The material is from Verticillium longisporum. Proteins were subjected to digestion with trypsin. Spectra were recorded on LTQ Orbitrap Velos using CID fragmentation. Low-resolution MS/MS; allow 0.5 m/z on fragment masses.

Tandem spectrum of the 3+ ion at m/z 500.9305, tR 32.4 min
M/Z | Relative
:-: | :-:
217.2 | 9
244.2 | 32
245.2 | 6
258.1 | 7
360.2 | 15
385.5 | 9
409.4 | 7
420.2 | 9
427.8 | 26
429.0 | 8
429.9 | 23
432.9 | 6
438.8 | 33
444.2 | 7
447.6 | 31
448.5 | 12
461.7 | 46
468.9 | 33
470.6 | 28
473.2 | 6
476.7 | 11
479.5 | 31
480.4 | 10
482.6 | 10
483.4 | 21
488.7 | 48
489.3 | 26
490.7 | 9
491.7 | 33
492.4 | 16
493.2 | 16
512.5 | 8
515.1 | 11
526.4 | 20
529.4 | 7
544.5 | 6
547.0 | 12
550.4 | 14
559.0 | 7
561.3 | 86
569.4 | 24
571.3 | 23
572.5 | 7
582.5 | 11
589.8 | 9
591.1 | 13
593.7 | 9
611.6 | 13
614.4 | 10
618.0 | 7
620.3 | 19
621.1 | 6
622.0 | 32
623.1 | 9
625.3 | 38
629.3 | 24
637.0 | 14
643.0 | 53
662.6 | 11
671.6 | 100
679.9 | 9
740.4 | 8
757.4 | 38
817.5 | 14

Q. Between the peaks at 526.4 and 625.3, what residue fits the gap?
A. Observed 98.9, residue mass 99.1, matched to valine (V).

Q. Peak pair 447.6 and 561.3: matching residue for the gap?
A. A residue mass of 114.0, that of asparagine (N), matches the observed gap of 113.7.

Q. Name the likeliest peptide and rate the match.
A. AAIQAAVDSINSGQR - 99%

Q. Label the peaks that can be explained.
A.
m/z 561.3: y5
m/z 488.7: y9++
m/z 625.3: b7
m/z 438.8: y8++
m/z 447.6: y4
m/z 571.3: b12++
m/z 526.4: b6
m/z 360.2: y3
m/z 448.5: y4 iso1
m/z 679.9: y13++
m/z 740.4: b8

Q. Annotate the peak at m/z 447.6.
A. Ion: y4. m/z: 447.6. Corresponds to the last 4 residues (SGQR), charge 1+.

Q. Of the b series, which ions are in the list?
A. b6, b7, b8 and b12.